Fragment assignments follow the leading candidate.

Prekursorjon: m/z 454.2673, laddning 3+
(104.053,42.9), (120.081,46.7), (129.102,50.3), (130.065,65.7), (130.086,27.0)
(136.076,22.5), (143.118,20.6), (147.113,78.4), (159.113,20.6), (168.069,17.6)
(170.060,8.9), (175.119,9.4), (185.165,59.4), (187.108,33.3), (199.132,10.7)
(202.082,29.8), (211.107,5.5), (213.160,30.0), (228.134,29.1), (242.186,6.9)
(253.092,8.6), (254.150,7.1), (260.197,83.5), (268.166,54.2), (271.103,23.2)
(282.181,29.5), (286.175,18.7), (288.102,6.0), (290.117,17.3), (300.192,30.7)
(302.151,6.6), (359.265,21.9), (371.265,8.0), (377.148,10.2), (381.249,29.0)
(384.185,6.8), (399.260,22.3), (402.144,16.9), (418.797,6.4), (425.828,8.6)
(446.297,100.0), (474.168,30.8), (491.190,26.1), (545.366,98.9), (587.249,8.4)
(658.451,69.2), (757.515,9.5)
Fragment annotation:
147.113	y1
260.197	y2
359.265	y3
446.297	y4
545.366	y5
658.451	y6
757.515	y7
228.134	b2
129.102	y1-18
130.086	y1-17
242.186	y2-18
211.107	b2-17
384.185	b4-18
587.249	b6-17
159.113	internal-VS-28
185.165	internal-VL-28
187.108	internal-VS
202.082	internal-NS
213.160	internal-VL
268.166	internal-VSV-18
282.181	internal-LVS-18
286.175	internal-VSV
290.117	internal-SMA
300.192	internal-LVS
302.151	internal-MAV
377.148	internal-SSMA
399.260	internal-VLVS
104.053	Imm-M
Ranking:
#1 INSSMAVLVSVLK - 99%
Mods: none; Molecular formula: C60H109N15O18S; Calculated mass: 1359.7796 Da; Error: +0.4 ppm; Explained intensity: 73%; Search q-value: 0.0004; Measured neutral mass: 1359.780 Da; Stretches of unproven order: I1-N2, S3-A6

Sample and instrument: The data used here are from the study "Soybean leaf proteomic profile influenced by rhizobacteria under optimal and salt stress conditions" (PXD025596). Source organism: Glycine max. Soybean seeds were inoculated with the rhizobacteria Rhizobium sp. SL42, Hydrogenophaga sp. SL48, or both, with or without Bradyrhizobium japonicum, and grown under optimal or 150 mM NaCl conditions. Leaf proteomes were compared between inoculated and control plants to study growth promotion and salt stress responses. Conditions of this sample: material: leaf; setting: growth chamber, vermiculite; time: 28 days after planting. The proteins were cleaved with trypsin. Instrument used: Q Exactive HF.